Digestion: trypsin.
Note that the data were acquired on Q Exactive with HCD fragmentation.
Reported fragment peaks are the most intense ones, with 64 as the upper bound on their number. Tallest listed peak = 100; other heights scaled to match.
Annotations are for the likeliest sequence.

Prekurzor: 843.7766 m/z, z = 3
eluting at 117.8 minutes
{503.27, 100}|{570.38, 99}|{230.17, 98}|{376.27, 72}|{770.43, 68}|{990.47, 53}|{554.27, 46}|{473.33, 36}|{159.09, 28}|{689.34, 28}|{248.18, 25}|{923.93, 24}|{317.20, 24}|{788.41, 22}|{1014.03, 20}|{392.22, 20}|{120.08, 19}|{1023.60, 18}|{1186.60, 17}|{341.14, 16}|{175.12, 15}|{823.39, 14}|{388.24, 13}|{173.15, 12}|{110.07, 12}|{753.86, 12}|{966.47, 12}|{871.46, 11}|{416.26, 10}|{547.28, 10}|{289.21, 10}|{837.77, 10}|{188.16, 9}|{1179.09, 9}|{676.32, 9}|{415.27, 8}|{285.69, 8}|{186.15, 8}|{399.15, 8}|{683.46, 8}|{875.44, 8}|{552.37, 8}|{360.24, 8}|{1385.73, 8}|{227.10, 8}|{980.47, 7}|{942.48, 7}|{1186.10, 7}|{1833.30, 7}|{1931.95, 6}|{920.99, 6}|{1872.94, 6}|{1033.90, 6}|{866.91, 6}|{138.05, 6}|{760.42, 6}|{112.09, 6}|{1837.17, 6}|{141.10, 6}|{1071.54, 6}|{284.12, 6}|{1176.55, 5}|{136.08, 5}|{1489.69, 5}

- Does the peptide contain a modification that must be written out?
  Yes, this peptide carries a TMT 6/10/11-plex tag on the N-terminus and a TMT 6/10/11-plex tag on K18.

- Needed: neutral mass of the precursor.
  Result 2528.308 Da; calc: (m/z − 1.00728) × 3.

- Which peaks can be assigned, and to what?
  376.27 y1 +K[TMT6plex]; 473.33 y2 +P; 570.38 y3 +P; 285.69 y3++; 683.46 y4 +I; 1023.60 y7 +PEN; 770.43 y11++; 871.46 y13++ +SD; 920.99 y14++ +V; 1014.03 y15++ +W; 1071.54 y16++ +D; 317.20 b1 +[TMT6plex]-S; 388.24 b2 +A; 503.27 b3 +D; 689.34 b4 +W; 788.41 b5 +V; 875.44 b6 +S; 990.47 b7 +D; 1176.55 b8 +W; 753.86 b11++ +SSR; 866.91 b13++ +PE; 923.93 b14++ +N; 980.47 b15++ +I; 552.37 y3-H2O; 1489.69 b11-NH3; 289.21 a1; 360.24 a2; 760.42 a5; 837.77 precursor-H2O+++; 227.10 internal PE; 341.14 internal PEN; 112.09 imm R-NH3; 159.09 imm W; 230.17 cleaved tag

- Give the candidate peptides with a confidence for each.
  [TMT6plex]-SADWVSDWSSRPENIPPK[TMT6plex] (confidence 0.99)